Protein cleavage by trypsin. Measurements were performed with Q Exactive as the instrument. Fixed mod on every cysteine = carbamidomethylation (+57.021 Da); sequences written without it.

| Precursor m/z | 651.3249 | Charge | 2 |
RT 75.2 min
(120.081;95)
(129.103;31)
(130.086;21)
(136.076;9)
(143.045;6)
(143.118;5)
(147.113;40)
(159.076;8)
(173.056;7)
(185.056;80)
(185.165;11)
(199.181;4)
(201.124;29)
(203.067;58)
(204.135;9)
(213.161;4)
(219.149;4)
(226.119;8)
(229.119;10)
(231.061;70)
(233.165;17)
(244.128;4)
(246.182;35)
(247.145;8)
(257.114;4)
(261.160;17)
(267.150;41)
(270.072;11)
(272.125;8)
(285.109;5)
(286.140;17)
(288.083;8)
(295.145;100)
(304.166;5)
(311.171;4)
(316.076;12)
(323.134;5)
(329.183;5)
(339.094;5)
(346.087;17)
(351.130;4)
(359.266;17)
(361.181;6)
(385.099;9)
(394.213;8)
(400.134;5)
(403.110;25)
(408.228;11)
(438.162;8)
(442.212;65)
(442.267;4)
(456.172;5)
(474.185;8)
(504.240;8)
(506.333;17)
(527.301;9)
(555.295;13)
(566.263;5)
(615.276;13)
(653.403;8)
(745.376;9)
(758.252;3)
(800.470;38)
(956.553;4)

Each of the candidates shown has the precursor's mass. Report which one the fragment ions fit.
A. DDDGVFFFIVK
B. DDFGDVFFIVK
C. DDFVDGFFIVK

Candidate A: DDDGVFFFIVK. Matched fragment ions of the b and y series: 10 for A, 6 for B and 6 for C.

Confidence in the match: confident, 99%
Assignments:
ion	m/z
Imm-F	120.081
y1-H2O	129.103
y1-NH3	130.086
y1	147.113
DG internal	173.056
IV-CO internal	185.165
a2	203.067
IV internal	213.161
VF-CO internal	219.149
b2	231.061
FI-CO internal	233.165
y2	246.182
VF internal	247.145
FI internal	261.160
FF-CO internal	267.150
DGV internal	272.125
DDG internal	288.083
FF internal	295.145
GVF internal	304.166
b3	346.087
y3	359.266
b4-H2O	385.099
VFF internal	394.213
b4	403.110
FFI internal	408.228
FFF internal	442.212
y4	506.333
FFFI internal	555.295
y5	653.403
y6	800.470
y8	956.553